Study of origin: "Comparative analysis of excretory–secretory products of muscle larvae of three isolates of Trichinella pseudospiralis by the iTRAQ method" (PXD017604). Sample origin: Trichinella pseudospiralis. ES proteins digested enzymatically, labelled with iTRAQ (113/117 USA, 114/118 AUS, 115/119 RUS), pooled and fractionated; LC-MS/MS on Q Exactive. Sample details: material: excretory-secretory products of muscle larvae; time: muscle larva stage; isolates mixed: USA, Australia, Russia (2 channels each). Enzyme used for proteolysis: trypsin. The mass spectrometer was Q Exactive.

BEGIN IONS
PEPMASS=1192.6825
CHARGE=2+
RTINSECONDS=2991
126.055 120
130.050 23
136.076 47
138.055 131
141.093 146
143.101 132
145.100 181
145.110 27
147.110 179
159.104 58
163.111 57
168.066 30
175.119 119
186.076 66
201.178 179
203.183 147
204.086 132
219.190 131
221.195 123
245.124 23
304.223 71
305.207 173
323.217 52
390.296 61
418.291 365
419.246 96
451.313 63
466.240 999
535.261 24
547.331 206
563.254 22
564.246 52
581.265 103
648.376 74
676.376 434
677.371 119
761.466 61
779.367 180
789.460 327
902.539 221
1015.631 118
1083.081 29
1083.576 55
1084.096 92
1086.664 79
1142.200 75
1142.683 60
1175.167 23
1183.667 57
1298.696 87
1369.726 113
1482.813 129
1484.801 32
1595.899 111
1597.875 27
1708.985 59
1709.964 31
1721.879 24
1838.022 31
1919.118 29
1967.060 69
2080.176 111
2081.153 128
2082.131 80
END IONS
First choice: [+304.2054]-LEEIIIASK[+304.2054]PTN[+0.9840]GFSR, probability 99%
Chemical formula: C93[13C]14H178N26[15N]2O32
Calculated monoisotopic mass: 2383.3572 Da
Bond coverage: 11 of 15
Neutral mass: 2383.350 Da
Order not fixed by the main ion series: S8-K9, P10-T11, G13-S15
Peak annotations:
y4: 466.24
b3: 676.38
b1: 418.29
b4: 789.46
b5: 902.54
b2: 547.33
y7: 779.37
y11: 1482.81
y1: 175.12
b6: 1015.63
y10: 1369.73
y12: 1595.90
y5: 581.27
y9: 1298.70
b7: 1086.66
a3: 648.38
y15: 1967.06
a4: 761.47
a1: 390.30
y13: 1708.99
prec-H2O^2: 1183.67
y5-NH3: 564.25
y14: 1838.02
b12: 1919.12
y2-NH3: 245.12
y5-H2O: 563.25